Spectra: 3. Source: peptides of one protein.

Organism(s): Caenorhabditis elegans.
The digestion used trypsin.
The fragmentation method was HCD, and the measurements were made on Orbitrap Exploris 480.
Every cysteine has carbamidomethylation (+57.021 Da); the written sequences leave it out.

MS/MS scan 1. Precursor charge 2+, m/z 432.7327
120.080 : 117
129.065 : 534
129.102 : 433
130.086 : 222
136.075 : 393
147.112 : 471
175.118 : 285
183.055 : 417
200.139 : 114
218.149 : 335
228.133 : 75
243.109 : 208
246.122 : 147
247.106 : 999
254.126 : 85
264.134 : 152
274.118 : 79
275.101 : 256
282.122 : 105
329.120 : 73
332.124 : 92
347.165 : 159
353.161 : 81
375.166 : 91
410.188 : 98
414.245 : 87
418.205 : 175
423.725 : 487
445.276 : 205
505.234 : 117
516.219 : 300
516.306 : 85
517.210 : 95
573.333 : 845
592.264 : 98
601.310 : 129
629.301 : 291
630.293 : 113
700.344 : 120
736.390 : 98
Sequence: QYGANLAK, 0.99
Labelled peaks:
internal-GA 129.065
y1-H2O 129.102
y1-NH3 130.086
imm. Y 136.075
y1 147.112
y2-H2O 200.139
y2 218.149
internal-NL 228.133
internal-GAN 243.109
a2 264.134
b2-H2O 274.118
b2-NH3 275.101
b3-NH3 332.124
p-H2O(2+) 423.725
y4 445.276
b5-H2O 516.219
y5 516.306
y6 573.333
b6-H2O 629.301
b6-NH3 630.293
b7-H2O 700.344
y7 736.390

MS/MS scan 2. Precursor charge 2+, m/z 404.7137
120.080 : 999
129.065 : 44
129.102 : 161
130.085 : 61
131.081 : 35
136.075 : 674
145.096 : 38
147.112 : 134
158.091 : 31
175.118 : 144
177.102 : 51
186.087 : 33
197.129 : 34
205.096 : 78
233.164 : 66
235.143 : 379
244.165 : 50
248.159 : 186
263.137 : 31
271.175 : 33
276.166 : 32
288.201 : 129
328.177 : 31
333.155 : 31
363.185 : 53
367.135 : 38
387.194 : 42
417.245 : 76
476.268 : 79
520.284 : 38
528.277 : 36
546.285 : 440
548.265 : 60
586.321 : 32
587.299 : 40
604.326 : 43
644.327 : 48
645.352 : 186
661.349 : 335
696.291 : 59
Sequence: FGQLDTK, 0.99
Labelled peaks:
imm. F 120.080
y1-H2O 129.102
y1-NH3 130.085
y1 147.112
internal-GQ-CO 158.091
a2 177.102
internal-GQ 186.087
b2 205.096
y2 248.159
b3 333.155
y3 363.185
y4 476.268
y5-H2O 586.321
y5-NH3 587.299
y5 604.326
y6-NH3 644.327
y6 661.349

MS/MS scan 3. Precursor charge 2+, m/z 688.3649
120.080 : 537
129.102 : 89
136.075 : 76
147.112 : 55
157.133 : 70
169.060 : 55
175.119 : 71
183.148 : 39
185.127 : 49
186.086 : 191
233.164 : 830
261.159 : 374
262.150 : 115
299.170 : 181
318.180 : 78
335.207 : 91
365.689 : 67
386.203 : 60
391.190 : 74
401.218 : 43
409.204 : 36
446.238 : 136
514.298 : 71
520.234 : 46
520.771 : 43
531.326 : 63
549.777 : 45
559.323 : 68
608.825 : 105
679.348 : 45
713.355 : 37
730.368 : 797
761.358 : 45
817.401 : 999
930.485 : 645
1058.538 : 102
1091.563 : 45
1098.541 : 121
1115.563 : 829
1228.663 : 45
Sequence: FLGQLSPLEESR, 0.99
Labelled peaks:
imm. F 120.080
y1 175.119
internal-GQ 186.086
a2 233.164
b2 261.159
y2 262.150
internal-LGQ 299.170
b3 318.180
y6(2+) 365.689
internal-GQLS 386.203
y3 391.190
y7(2+) 409.204
b4 446.238
y4 520.234
y9-H2O(2+) 520.771
a5 531.326
y10-NH3(2+) 549.777
b5 559.323
y6 730.368
y7 817.401
y8 930.485
y9 1058.538
y10-NH3 1098.541
y10 1115.563

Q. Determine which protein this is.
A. CRAL-TRIO domain-containing protein T23G5.2 (T23G5.2, Q03606).

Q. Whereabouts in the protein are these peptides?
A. QYGANLAK (151-158), FLGQLSPLEESR (247-258), FGQLDTK (346-352).

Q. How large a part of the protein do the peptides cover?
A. The peptides cover 27 of the 719 residues, i.e. 4%.